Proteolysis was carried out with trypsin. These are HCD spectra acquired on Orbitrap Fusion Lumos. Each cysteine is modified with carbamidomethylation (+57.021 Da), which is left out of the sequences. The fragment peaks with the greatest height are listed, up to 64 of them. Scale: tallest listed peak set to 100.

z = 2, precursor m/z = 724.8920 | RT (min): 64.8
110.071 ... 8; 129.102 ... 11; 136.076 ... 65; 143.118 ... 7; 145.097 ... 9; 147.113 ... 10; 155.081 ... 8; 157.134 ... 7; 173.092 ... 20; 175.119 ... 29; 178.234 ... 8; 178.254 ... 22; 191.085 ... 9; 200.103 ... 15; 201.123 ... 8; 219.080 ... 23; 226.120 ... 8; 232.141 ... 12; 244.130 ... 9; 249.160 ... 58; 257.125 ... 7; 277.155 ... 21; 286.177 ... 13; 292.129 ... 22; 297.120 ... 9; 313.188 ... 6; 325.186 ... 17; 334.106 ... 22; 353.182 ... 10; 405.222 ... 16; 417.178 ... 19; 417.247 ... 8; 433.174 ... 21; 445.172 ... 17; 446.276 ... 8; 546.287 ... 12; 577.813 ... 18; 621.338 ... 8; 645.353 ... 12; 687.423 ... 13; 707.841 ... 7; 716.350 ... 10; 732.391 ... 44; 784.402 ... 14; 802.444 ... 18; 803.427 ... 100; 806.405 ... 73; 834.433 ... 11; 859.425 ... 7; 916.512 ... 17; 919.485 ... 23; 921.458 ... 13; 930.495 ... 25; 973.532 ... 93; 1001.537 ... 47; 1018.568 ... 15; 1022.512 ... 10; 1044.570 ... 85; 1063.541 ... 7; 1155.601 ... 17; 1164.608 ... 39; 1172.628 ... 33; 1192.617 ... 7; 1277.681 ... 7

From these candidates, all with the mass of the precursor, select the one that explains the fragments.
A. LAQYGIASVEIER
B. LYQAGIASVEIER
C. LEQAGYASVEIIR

Answer: B

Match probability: 0.99
Fragment assignments: imm(Y) = 136.076, y1 = 175.119, internal-QA = 200.103, a2 = 249.160, internal-QAG = 257.125, b2 = 277.155, internal-YQ = 292.129, internal-AGIA = 313.188, y3 = 417.247, y4 = 546.287, y11-H2O++ = 577.813, y5 = 645.353, y6 = 732.391, y7 = 803.427, y8 = 916.512, y9 = 973.532, y10 = 1044.570, y11-NH3 = 1155.601, y11 = 1172.628
Looks chimeric with: M(+15.99)ADVVLPGASFAEK (2+), giving y1 = 147.113, b2 = 219.080, b3 = 334.106, b4 = 433.174, y8 = 806.405, y9 = 919.485